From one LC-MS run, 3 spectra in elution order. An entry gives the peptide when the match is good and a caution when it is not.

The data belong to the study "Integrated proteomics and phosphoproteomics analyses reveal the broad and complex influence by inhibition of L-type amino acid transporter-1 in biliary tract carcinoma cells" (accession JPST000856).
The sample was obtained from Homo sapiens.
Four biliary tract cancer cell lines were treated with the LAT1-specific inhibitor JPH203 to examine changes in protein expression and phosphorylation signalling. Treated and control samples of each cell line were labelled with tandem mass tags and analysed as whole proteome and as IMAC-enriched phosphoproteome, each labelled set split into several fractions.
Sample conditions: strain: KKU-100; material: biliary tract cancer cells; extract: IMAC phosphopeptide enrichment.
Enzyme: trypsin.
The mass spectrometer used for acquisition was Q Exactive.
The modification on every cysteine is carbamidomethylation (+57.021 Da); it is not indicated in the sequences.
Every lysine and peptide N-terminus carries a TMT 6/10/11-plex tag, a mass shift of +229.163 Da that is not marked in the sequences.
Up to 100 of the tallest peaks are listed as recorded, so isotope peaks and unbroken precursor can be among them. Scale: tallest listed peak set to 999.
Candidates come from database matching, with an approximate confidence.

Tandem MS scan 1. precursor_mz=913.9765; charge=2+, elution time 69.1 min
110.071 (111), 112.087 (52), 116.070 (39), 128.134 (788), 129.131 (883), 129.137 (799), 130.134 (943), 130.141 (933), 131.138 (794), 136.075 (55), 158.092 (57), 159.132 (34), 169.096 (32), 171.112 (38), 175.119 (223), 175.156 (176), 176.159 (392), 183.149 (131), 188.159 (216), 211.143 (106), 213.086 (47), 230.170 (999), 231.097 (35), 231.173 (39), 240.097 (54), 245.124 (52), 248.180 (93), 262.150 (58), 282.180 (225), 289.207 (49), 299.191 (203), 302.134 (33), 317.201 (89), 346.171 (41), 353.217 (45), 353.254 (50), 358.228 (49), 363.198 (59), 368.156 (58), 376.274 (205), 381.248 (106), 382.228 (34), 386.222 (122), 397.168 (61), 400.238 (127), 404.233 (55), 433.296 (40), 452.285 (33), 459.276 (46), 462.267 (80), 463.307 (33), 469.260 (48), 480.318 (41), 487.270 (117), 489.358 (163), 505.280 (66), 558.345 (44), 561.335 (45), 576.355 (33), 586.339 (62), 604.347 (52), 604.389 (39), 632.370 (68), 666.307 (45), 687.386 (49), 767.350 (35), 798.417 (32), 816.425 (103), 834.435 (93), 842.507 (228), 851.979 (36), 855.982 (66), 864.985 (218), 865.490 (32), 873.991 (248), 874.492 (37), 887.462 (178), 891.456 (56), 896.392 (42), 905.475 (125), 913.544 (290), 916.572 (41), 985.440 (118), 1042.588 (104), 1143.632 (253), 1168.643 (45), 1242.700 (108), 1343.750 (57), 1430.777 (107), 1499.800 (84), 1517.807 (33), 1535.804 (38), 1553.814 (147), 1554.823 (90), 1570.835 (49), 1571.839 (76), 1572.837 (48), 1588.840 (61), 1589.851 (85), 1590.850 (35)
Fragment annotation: 112.087 (imm. R-NH3) | 128.134 (reporter) | 129.131 (reporter) | 129.137 (reporter) | 130.134 (reporter) | 130.141 (reporter) | 131.138 (reporter) | 158.092 (y1-NH3) | 175.119 (y1) | 230.170 (cleaved tag) | 231.173 (cleaved tag iso1) | 245.124 (y2-NH3) | 262.150 (y2) | 282.180 (internal-API) | 302.134 (internal-TEA) | 346.171 (y3-NH3) | 353.217 (internal-APIA) | 363.198 (y3) | 381.248 (internal-PIAV) | 386.222 (b2-H3PO4) | 397.168 (b1) | 462.267 (y4) | 480.318 (internal-PIAVV) | 487.270 (b3-H3PO4) | 561.335 (y5) | 586.339 (b4-H3PO4) | 632.370 (y6) | 666.307 (b4-H2O) | 687.386 (b5-H3PO4) | 767.350 (b5-H2O) | 816.425 (b6-H3PO4) | 842.507 (y8) | 864.985 (precursor-H3PO4(2+)) | 865.490 (precursor-H3PO4(2+) iso1) | 887.462 (b7-H3PO4) | 896.392 (b6-H2O) | 985.440 (b7) | 1042.588 (y10) | 1143.632 (y11) | 1168.643 (b10-H3PO4) | 1242.700 (y12) | 1343.750 (y13) | 1430.777 (y14)
Best hit: S[+79.9663]STVTEAPIAVVTSR
Est. probability: 0.95
Molecular formula: C72[13C]4H133N19[15N]O29P; Mass error: -0.3 ppm; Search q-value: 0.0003; Neutral mass: 1825.938 Da

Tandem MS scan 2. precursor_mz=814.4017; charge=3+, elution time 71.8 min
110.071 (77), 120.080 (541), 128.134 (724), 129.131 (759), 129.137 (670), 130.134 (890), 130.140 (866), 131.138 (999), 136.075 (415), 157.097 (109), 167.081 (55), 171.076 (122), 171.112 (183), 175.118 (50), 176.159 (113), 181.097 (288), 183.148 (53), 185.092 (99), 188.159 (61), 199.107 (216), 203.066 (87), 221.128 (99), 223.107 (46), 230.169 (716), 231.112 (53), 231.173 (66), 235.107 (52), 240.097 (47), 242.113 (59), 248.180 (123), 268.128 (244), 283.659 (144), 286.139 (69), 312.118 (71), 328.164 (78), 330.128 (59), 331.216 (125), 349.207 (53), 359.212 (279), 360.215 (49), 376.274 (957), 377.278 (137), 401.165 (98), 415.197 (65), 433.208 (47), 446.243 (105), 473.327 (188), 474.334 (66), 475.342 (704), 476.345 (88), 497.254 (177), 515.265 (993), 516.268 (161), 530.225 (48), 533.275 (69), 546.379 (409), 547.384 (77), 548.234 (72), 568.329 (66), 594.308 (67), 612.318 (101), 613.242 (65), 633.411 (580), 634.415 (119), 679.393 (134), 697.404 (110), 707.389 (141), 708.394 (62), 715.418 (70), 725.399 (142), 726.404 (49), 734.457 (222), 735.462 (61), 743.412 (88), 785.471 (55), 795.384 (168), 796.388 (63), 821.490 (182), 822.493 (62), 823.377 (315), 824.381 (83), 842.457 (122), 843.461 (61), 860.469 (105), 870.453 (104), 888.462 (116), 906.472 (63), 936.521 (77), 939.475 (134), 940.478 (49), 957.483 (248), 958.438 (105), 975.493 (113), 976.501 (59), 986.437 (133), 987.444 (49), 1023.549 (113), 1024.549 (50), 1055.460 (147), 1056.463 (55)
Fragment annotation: 120.080 (imm. F) | 128.134 (reporter) | 129.131 (reporter) | 129.137 (reporter) | 130.134 (reporter) | 130.140 (reporter) | 131.138 (reporter) | 136.075 (imm. Y) | 157.097 (internal-SP-CO) | 167.081 (internal-SP-H2O) | 171.112 (internal-AV) | 181.097 (internal-PT-H2O) | 185.092 (internal-SP) | 199.107 (internal-PT) | 203.066 (internal-SD) | 230.169 (cleaved tag) | 231.173 (cleaved tag iso1) | 235.107 (internal-FS) | 268.128 (internal-SPT-H2O) | 286.139 (internal-SPT) | 331.216 (a1) | 359.212 (b1) | 360.215 (b1 iso1) | 376.274 (y1) | 377.278 (y1 iso1) | 433.208 (internal-SPTF) | 446.243 (b2) | 475.342 (y2) | 476.345 (y2 iso1) | 515.265 (b3-H3PO4) | 516.268 (b3-H3PO4 iso1) | 546.379 (y3) | 547.384 (y3 iso1) | 548.234 (internal-PTFSD) | 612.318 (b4-H3PO4) | 613.242 (b3) | 633.411 (y4) | 634.415 (y4 iso1) | 725.399 (b5-H3PO4) | 726.404 (b5-H3PO4 iso1) | 734.457 (y5) | 735.462 (y5 iso1) | 795.384 (a5) | 796.388 (a5 iso1) | 821.490 (y6) | 822.493 (y6 iso1) | 823.377 (b5) | 824.381 (b5 iso1) | 888.462 (b6-H3PO4) | 906.472 (y15-NH3(2+)) | 936.521 (y7) | 975.493 (b7-H3PO4) | 976.501 (b7-H3PO4 iso1) | 986.437 (b6) | 987.444 (b6 iso1) | 1023.549 (y8) | 1024.549 (y8 iso1) | 1055.460 (b7-H2O) | 1056.463 (b7-H2O iso1)
Best hit: ESS[+79.9663]PLYSPTFSDSTSAVK
Est. probability: 0.95
Molecular formula: C99[13C]8H168N21[15N]2O39P; Mass error: +0.7 ppm; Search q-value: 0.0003; Neutral mass: 2440.183 Da

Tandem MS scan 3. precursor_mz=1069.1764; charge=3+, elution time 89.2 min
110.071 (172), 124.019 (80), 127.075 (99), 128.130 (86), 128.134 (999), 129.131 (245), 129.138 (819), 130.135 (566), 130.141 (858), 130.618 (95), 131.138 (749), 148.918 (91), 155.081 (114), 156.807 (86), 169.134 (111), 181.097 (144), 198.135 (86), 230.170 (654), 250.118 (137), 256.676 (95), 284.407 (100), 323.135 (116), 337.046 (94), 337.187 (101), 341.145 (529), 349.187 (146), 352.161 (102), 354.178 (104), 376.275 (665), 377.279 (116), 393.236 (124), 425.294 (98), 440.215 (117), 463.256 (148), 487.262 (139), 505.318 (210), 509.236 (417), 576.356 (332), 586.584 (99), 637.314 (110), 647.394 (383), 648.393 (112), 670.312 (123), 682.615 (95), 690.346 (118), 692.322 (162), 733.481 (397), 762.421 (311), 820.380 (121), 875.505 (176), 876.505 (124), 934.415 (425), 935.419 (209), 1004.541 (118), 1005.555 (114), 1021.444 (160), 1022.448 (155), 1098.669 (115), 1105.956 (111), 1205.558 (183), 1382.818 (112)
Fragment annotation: 128.130 (reporter) | 128.134 (reporter) | 129.131 (reporter) | 129.138 (reporter) | 130.135 (reporter) | 130.141 (reporter) | 131.138 (reporter) | 230.170 (cleaved tag) | 376.275 (y1) | 377.279 (y1 iso1) | 505.318 (y2) | 576.356 (y3) | 647.394 (y4) | 648.393 (y4 iso1) | 690.346 (b4) | 762.421 (y5) | 875.505 (y6) | 876.505 (y6 iso1) | 934.415 (b6) | 935.419 (b6 iso1) | 1004.541 (y7) | 1021.444 (b7) | 1022.448 (b7 iso1)
Best hit: MTNNEDSLS[+79.9663]PTSSTLSNLELDAAEK
Est. probability: 0.55
Alternative assignments: MTNNEDSLSPTSSTLS[+79.9663]NLELDAAEK (0.10); MTNNEDSLSPTSST[+79.9663]LSNLELDAAEK (0.05); MTNNEDSLSPTS[+79.9663]STLSNLELDAAEK (0.05)
Neutral mass: 3204.507 Da